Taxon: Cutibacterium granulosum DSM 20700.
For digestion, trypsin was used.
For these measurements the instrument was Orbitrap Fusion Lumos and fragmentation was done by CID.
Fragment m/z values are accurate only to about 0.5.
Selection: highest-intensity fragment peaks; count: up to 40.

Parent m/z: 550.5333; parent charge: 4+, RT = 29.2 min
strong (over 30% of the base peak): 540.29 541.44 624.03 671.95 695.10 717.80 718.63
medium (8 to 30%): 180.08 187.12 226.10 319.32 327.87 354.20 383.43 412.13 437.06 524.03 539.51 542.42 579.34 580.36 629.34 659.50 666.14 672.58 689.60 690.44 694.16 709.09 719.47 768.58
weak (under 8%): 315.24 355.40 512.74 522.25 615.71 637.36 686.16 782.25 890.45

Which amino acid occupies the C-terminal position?
It is lysine (K).

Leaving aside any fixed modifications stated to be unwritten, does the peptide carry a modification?
Yes, the peptide is modified: oxidation on M14.

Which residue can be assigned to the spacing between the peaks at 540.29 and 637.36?
The residue matching the gap of 97.07 is proline (P), residue mass 97.05.

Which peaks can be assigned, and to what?
  524.03 y8++
  624.03 y10++
  689.60 y11++
  717.80 y12++
  782.25 y13++
  629.34 y17+++
  671.95 y18+++
  187.12 b2
  315.24 b3
  540.29 b6
  637.36 b7
  319.32 b7++
  383.43 b8++
  522.25 b6-H2O
  412.13 b4 or b9++
  541.44 b6 M+1

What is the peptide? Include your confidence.
SVKPGAPQGMSLLM(ox)THTYHK (95%)

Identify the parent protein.
Sortase family protein (L860_13160, A0A9X5LRQ4), residues 141 to 160 (not unique: other genes encoding it, 2).